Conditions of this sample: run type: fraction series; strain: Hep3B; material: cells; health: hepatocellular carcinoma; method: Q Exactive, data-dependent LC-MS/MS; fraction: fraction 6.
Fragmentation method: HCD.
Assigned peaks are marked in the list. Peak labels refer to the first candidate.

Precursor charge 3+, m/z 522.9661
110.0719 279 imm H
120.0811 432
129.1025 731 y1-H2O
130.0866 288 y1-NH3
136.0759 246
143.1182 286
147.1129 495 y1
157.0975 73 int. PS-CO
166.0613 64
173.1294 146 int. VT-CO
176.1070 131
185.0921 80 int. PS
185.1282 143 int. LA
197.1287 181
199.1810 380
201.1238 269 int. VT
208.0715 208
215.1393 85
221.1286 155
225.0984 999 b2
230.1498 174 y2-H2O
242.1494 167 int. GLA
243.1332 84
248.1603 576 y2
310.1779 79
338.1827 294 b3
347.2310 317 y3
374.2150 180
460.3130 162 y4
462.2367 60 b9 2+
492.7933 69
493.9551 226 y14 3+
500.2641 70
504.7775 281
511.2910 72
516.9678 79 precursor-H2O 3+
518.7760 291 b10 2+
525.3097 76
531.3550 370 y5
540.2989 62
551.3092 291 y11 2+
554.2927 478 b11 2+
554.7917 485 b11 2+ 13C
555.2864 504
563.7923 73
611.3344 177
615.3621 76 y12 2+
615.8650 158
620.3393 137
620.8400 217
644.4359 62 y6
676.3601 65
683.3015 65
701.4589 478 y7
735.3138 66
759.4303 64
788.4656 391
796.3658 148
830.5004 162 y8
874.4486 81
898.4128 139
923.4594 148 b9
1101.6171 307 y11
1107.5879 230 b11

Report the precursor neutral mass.
1565.876 Da. Working: subtract the proton mass 1.00728 from the m/z, then multiply by 3.

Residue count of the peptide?
Its length is 15 residues.

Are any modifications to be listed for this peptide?
No.

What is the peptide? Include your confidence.
SHLKPSSEGLAIVTK
Confidence in the match: high